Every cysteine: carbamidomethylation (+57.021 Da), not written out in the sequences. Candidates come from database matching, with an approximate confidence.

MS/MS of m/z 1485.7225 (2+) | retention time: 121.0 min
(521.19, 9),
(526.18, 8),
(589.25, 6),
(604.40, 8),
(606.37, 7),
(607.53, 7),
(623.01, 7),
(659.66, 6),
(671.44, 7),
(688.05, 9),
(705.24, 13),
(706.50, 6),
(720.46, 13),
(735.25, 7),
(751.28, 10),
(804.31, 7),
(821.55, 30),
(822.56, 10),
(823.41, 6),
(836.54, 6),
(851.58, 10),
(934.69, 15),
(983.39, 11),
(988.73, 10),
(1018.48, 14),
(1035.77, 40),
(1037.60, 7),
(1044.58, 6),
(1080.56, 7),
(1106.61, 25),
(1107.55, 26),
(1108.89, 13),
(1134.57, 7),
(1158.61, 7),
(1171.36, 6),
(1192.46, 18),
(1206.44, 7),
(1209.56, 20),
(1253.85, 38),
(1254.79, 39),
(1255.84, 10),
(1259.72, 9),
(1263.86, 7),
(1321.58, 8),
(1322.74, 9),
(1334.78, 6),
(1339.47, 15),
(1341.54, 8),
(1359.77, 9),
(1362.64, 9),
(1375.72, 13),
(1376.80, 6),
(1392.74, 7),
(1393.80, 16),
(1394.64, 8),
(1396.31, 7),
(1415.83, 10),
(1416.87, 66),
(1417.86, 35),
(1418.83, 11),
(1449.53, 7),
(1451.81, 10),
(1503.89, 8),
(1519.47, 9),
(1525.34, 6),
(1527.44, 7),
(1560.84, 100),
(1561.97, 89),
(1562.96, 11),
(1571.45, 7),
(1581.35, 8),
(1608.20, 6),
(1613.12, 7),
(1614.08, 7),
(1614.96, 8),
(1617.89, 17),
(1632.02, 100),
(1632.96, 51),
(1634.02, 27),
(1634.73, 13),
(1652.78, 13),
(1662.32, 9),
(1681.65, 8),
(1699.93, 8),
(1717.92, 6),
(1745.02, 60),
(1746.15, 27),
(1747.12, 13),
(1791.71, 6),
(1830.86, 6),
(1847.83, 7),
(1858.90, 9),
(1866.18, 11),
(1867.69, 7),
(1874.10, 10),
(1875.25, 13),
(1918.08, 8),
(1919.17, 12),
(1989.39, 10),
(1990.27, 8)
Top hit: YTNNEFVDNELAGSYFATLTNQFLAK, probability 90%
Molecular formula: C135H196N32O44
Calculated mass: 2969.4083 Da
Mass error: +7.4 ppm
Share of listed intensity explained: 59%
Backbone bonds with an ion: 14 of 25
Protein: ATP F0F1 synthase subunit alpha (FEF30_02985, A0ABD4SWP4)
Location: 453-478
Organism: Mesomycoplasma hyopneumoniae
Observed mass: 2969.430 Da
Stretches of unproven order: Y1-D8, Q22-K26
Marked peaks:
606.37 → y5+
720.46 → y6+
821.55 → y7+
934.69 → y8+
1035.77 → y9+
1106.61 → y10+
1253.85 → y11+
1416.87 → y12+
1503.89 → y13+
1560.84 → y14+
1632.02 → y15+
1745.02 → y16+
1874.10 → y17+
983.39 → b8+
1339.47 → b11+
1717.92 → b15+
1614.08 → y15-H2O+
604.40 → b5-H2O+
751.28 → b6-H2O+
851.58 → b7-NH3+
1080.56 → b9-NH3+
1209.56 → b10-NH3+
1321.58 → b11-H2O+
1322.74 → b11-NH3+
1392.74 → b12-H2O+
1393.80 → b12-NH3+
1699.93 → b15-H2O+
1847.83 → b16-NH3+
1918.08 → b17-H2O+
822.56 → y7+ isotope
1394.64 → b12-NH3+ isotope
1417.86 → y12+ isotope
1561.97 → y14+ isotope
1632.96 → y15+ isotope
1746.15 → y16+ isotope
1875.25 → y17+ isotope

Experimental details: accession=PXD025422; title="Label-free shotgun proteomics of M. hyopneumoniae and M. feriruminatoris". The study's record names Mesomycoplasma hyopneumoniae 232 and Mycoplasma feriruminatoris. Conditions of this sample: strain: 232; material: cells; medium: Hayflick medium without glucose with 0.5% sodium pyruvate; time: 48 h growth. The digest was prepared with trypsin. Spectra from LTQ Orbitrap Velos, fragmentation method CID. The fragment scans are low resolution (about ±0.5 m/z).